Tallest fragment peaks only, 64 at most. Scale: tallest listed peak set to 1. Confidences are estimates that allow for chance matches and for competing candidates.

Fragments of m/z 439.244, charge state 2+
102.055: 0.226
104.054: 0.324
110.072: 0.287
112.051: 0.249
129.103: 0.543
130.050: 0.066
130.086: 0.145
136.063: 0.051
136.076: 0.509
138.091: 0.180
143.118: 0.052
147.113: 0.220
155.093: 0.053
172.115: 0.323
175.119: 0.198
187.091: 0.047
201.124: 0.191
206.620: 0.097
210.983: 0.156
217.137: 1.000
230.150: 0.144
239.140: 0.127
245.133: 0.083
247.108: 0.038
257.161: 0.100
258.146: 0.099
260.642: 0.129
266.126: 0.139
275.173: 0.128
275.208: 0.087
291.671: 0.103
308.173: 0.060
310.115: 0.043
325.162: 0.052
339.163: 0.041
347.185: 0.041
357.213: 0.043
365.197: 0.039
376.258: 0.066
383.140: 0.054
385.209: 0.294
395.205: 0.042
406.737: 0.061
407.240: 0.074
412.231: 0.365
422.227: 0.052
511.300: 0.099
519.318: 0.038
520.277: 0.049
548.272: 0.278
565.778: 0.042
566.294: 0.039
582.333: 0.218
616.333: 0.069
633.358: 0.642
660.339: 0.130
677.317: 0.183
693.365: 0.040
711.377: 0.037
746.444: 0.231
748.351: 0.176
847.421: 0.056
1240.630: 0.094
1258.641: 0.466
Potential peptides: {"MINE(me)TKK": "90%"}
Mods: methylation on E4 | Elemental formula: C37H68N10O12S | Calculated monoisotopic mass: 876.4739 Da | Matched intensity: 33% | Cleavages seen: 6 of 6 | From protein: Aspartate-semialdehyde dehydrogenase (asd, Q04797) | Protein positions: 222-228 | Protein's organism: Bacillus subtilis | Measured neutral mass: 876.473 Da
Peak assignments:
  147.113 y1
  275.208 y2
  376.258 y3
  519.318 y4
  633.358 y5
  746.444 y6
  245.133 b2
  129.103 y1-H2O
  130.086 y1-NH3
  616.333 y5-NH3
  217.137 a2
  104.054 imm M

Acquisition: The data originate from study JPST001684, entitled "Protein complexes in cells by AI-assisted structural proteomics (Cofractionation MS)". Organism: Bacillus subtilis subsp. subtilis str. 168. Recorded for this sample: strain: 168. Cleaved with trypsin. Spectrometer: Q Exactive.